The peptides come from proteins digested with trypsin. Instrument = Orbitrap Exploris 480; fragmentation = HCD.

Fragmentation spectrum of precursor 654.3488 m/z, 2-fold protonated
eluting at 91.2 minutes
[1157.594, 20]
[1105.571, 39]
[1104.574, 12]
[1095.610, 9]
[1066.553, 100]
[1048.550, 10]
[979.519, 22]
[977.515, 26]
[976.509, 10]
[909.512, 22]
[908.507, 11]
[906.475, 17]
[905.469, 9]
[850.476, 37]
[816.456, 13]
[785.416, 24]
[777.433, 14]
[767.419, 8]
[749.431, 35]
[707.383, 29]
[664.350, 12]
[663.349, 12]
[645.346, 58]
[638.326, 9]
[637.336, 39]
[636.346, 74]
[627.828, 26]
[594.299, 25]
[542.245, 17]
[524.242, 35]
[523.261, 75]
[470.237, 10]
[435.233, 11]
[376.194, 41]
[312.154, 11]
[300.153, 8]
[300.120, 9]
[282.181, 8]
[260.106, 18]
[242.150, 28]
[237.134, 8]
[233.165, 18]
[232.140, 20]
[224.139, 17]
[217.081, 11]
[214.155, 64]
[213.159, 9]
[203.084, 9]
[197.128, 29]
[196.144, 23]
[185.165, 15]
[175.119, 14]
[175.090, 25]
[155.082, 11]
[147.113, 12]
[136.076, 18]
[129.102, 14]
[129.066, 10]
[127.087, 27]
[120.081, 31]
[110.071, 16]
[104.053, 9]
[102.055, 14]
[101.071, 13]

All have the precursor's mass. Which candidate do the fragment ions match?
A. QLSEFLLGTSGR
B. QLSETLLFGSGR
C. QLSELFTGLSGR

Choice B, QLSETLLFGSGR. Matched b and y ions stand at 6 for A, 10 for B and 6 for C.

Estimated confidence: 99%
Ion assignments:
ion	m/z
y10	1066.553
y5	523.261
y6	636.346
a2	214.155
prec-18^2	645.346
y4	376.194
y8	850.476
y7	749.431
imm(F)	120.081
b2	242.150
y9	979.519
y2	232.140
b2-18	224.139
b5-17	542.245
y1	175.119
imm(E)	102.055
a1	101.071
b3-17	312.154
int SE	217.081
y10-18	1048.550